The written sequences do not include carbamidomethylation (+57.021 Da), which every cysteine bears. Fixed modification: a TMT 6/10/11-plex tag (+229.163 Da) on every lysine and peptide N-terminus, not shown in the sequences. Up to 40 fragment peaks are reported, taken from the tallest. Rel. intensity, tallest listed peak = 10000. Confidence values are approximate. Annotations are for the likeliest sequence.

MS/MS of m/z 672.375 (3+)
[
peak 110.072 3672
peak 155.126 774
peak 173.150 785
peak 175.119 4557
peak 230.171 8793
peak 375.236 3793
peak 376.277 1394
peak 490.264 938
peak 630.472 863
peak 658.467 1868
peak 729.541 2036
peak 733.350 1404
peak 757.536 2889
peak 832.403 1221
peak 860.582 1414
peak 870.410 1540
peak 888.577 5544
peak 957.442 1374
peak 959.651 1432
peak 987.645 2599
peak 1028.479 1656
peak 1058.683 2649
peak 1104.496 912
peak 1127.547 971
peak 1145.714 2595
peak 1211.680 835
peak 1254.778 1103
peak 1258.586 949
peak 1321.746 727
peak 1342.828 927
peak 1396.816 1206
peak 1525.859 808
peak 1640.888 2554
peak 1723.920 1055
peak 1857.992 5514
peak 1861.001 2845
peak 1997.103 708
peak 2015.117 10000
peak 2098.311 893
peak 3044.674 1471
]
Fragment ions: 175.119: y1, 375.236: y3, 490.264: y4, 733.350: y6, 870.410: y7, 957.442: y8, 1028.479: y9, 1127.547: y10, 1258.586: y11, 658.467: b2, 757.536: b3, 888.577: b4, 987.645: b5, 1058.683: b6, 1145.714: b7, 1396.816: b9, 1525.859: b10, 1640.888: b11, 1723.920: b12-18, 630.472: a2, 729.541: a3, 860.582: a4, 959.651: a5, 2015.117: precursor, 110.072: imm. H, 230.171: cleaved tag
Top hit: AKVMVASHNEDTVR (0.99)
Mods: only the fixed ones | Elemental formula: C80[13C]8H149N23[15N]2O26S | Calculated mass: 2014.1035 Da | Matched intensity: 77% | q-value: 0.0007 | Observed mass: 2014.103 Da | Order not shown by the fragments: A1-K2, T12-V13

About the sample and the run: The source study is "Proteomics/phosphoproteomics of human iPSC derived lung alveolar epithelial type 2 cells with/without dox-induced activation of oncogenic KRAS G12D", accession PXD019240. Organism: Homo sapiens. Experimental condition: strain: iPSC line with NKX2-1 GFP and SFTPC tdTomato reporters; material: iPSC-derived alveolar epithelial type 2 cells; genotype: doxycycline-inducible KRAS G12D in AAVS1; extract: whole proteome; tmt mix: doxycycline vs vehicle. The proteins had been digested by trypsin. The instrument was Q Exactive HF-X. Note that fragments of known charge are reported as if singly charged.